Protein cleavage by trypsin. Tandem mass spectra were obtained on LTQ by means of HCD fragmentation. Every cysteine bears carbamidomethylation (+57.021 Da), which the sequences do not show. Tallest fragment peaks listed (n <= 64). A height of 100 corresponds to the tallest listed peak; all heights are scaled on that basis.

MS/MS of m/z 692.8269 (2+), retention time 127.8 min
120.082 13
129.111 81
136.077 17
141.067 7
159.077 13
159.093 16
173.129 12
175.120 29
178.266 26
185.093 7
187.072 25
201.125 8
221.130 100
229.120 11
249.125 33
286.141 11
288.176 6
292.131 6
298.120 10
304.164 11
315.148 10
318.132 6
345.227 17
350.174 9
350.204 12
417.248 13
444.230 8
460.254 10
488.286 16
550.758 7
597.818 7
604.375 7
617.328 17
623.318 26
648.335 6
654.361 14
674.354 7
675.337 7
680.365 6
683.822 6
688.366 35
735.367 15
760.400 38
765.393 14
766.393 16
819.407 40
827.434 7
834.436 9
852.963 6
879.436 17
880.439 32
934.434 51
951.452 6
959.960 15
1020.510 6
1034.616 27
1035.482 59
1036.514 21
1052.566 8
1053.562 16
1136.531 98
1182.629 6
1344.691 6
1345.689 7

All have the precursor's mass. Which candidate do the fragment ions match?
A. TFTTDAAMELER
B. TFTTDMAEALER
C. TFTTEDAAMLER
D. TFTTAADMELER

TFTTDMAEALER, listed as B.

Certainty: very high, 99%
Assigned peaks: 120.082 (imm(F)); 175.120 (y1); 221.130 (a2); 249.125 (b2); 304.164 (y2); 318.132 (internal TTD); 350.174 (b3); 417.248 (y3); 488.286 (y4); 617.328 (y5); 683.822 (precursor-H2O^2); 688.366 (y6); 819.407 (y7); 934.434 (y8); 1035.482 (y9); 1136.531 (y10)